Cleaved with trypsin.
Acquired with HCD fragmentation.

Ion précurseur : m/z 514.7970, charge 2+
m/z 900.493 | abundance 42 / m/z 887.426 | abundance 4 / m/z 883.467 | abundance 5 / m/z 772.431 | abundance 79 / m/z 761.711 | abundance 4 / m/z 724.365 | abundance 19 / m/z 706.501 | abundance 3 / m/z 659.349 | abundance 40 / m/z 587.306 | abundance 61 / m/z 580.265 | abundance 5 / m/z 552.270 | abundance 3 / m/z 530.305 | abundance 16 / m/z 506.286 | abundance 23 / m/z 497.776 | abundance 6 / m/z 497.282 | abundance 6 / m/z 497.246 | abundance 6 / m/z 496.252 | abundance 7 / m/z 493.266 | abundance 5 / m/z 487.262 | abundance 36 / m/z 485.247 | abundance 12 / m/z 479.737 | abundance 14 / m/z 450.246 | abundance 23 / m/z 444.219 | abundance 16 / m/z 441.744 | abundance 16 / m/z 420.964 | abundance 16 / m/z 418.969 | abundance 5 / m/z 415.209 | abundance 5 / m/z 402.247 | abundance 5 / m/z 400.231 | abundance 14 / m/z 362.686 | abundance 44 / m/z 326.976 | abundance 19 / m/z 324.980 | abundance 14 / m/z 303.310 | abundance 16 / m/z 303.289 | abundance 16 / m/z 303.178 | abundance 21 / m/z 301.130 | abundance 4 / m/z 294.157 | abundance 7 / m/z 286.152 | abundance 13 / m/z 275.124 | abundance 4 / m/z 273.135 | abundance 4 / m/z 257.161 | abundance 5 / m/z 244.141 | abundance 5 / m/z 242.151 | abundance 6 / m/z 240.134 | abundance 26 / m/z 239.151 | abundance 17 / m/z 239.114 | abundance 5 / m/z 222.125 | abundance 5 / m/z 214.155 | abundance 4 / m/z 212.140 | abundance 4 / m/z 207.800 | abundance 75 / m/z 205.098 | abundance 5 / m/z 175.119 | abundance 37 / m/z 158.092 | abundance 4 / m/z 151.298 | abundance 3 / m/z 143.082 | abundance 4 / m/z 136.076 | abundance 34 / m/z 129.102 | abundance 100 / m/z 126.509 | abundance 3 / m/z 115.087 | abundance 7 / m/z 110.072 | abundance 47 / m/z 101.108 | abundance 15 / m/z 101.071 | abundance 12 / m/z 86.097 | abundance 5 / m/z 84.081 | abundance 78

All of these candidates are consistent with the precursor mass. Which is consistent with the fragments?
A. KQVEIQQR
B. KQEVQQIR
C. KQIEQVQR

C, peptide KQIEQVQR.

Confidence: very strong, 99%
Labelled peaks: y(6) (772.431), imm. K-NH3 (84.081), y(7) (900.493), y(5) (659.349), y(1) (175.119), b(2)-NH3 (240.134), prec-NH3++ (506.286), y(2) (303.178), b(2)-H2O (239.151), y(4) (530.305), y(7)-H2O++ (441.744), a(1) (101.108), y(2)-NH3 (286.152), imm. Q (101.071), y(7)-NH3 (883.467), b(2) (257.161), y(3) (402.247), imm. L/I (86.097), y(1)-NH3 (158.092)